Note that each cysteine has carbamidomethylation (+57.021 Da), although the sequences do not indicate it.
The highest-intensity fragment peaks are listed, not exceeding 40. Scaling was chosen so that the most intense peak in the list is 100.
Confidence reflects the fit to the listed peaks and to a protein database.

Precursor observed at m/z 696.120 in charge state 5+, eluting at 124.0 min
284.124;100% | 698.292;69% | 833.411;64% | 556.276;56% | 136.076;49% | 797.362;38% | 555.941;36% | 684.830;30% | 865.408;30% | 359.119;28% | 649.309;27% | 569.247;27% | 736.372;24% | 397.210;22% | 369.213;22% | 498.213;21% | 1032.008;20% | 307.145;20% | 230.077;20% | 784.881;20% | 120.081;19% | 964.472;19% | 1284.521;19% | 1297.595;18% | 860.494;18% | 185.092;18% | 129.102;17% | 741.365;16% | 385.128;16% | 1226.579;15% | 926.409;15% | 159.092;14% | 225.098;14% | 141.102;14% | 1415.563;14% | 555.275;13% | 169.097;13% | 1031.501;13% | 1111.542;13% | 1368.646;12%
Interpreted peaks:
120.081 imm(F)
129.102 y1-H2O+
141.102 internal-PA-CO
169.097 internal-PA
185.092 internal-PS
225.098 b2+
230.077 internal-ND
284.124 internal-PAD
307.145 y2+
359.119 internal-END
369.213 internal-PSLA
385.128 b3+
397.210 internal-PADL
498.213 b4+
555.275 internal-PSLAAD
555.941 y15+++
556.276 y9++
569.247 b5+
649.309 y11++
684.830 y12++
698.292 b6+
736.372 y6+
741.365 y13++
784.881 y14++
797.362 b7+
833.411 y15++
865.408 y7+
926.409 b8+
964.472 y8+
1031.501 y19++
1032.008 y19++ iso1
1111.542 y9+
1226.579 y10+
1284.521 b11+
1297.595 y11+
1368.646 y12+
1415.563 b12+
Shortlist: {"SHCIAEVENDEMPADLPSLAADFVESKDVCK": "99%"}
PTMs: only the fixed ones
Molecular formula: C146H230N38O54S3
Explained intensity: 92%
Bonds covered: 20 of 30
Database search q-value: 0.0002
Protein: Albumin (ALB, P02768)
Position in protein: 311-341
Organism: Homo sapiens
Precursor neutral mass: 3475.564 Da

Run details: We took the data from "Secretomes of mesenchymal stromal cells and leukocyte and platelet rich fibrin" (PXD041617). Biological source: Homo sapiens. Conditioned media (48 h supplement-free culture or L-PRF), 3 kDa ultrafiltration, BCA assay, 10 µg protein trypsin digested; 0.5 µg peptides on Ultimate 3000 nano-LC with Orbitrap Exploris 480, label-free quantitation. Conditions of this sample: material: L-PRF conditioned medium; extract: conditioned medium, 3 kDa ultrafiltration. Digestion of the proteins employed trypsin. Fragmented by HCD.